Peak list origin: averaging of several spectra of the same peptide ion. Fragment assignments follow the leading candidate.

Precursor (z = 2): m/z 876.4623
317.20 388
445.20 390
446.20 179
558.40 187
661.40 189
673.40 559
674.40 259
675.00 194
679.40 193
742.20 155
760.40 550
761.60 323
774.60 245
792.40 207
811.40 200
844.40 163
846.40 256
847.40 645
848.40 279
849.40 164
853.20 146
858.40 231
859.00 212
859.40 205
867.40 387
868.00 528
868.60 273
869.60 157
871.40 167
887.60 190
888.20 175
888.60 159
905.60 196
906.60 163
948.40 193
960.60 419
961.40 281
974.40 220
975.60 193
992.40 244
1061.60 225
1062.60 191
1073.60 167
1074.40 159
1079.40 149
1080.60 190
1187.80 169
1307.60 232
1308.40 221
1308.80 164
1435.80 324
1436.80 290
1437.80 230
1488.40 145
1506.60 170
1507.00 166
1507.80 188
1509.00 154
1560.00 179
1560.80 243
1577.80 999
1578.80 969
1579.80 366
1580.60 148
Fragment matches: 1577.80 b15 | 1578.80 b15 13C | 847.40 y8 | 673.40 y6 | 760.40 y7 | 960.60 y9 | 445.20 y4 | 317.20 y3 | 867.40 p-H2O^2 | 1435.80 b13 | 761.60 y7 13C | 1436.80 b13 13C | 961.40 y9 13C | 848.40 y8 13C | 674.40 y6 13C | 992.40 b9 | 1560.80 b15-NH3 | 1307.60 b12 | 1061.60 b10-H2O | 1308.40 b12 13C | 792.40 b7 | 905.60 b8 | 679.40 b6 | 1062.60 b10-H2O 13C | 661.40 b6-H2O | 558.40 y5 | 1073.60 y10
Likeliest peptide: SYDSLLILSSDLQAAR 99%
Mods: none
Matched intensity: 57%
Residues the ladder does not order: S1-L6

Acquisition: organism=Danio rerio. Peptides were fragmented with CID. Low-resolution MS/MS; allow 0.5 m/z on fragment masses.